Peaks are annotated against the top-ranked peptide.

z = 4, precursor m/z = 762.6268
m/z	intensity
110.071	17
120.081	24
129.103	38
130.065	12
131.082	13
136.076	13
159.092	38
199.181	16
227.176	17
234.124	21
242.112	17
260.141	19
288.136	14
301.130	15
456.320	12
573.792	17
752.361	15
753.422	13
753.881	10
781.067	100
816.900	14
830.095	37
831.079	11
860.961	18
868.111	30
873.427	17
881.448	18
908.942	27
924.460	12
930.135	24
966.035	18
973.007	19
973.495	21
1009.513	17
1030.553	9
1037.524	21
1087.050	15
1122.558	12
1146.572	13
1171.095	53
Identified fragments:
  110.071 immonium H
  120.081 immonium F
  131.082 a2+
  136.076 immonium Y
  159.092 immonium W
  242.112 b3-H2O+
  260.141 internal TW-CO
  288.136 internal TW
  301.130 internal WN
  573.792 y9++
  752.361 y12++
  781.067 y20+++
  830.095 y21+++
  868.111 y22+++
  873.427 y14++
  881.448 y7+
  908.942 y15++
  930.135 y23+++
  973.007 y16++
  1009.513 y8+
  1037.524 y17++
  1087.050 y18++
  1122.558 y19++
  1146.572 y9+
  1171.095 y20++
Peptide: ASTWNFPAVEKAIEGYHHQYAEVIMR (confidence 0.99)
Mods: none | Molecular formula: C139H203N37O39S | Bonds covered: 14 of 25 | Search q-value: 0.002 | Protein match: Coenzyme F420 hydrogenase subunit alpha (fruA, Q6LXG9) | Termini: one end was not made by the enzyme | Residues the ladder does not order: A1-T3, I13-E14, G15-H17, Y20-R26

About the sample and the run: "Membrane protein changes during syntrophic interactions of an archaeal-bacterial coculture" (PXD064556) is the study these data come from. The study's record names Nitratidesulfovibrio vulgaris str. Hildenborough and Methanococcus maripaludis S2. Sample conditions: treatment: monoculture; material: whole cells; medium: CCMA medium, anaerobic, 37 °C; time: stationary phase. Proteins were subjected to digestion with trypsin. Setup: Orbitrap Exploris 480, HCD.